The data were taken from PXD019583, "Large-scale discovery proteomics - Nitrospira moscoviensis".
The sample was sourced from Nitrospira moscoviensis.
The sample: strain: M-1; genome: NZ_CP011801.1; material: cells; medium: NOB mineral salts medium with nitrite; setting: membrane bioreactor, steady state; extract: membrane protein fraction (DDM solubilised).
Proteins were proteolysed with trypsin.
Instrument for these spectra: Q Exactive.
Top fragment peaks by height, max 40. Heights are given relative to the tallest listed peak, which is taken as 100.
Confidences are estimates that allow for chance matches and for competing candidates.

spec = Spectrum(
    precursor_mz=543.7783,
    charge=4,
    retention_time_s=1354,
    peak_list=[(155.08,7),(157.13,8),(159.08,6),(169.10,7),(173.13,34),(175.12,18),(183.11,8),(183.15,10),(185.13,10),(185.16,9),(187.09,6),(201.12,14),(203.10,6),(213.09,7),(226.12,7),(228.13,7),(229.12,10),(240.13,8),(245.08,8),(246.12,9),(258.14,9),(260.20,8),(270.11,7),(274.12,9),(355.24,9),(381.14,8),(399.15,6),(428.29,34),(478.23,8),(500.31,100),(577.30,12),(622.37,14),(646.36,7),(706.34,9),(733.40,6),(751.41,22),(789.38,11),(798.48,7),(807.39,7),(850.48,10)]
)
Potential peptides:
1) KEGYVETVEDATVEGHPALK (very high)
Modified residues: none; Monoisotopic mass: 2171.0746 Da; Intensity explained: 31%; Bond coverage: 10 of 19; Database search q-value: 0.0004; Precursor neutral mass: 2171.084 Da
Matched peaks: 260.20: y2, 428.29: y4, 622.37: y6, 751.41: y7, 850.48: y8, 258.14: b2, 478.23: b4, 577.30: b5, 706.34: b6, 807.39: b7, 733.40: y7-H2O, 240.13: b2-H2O, 789.38: b7-H2O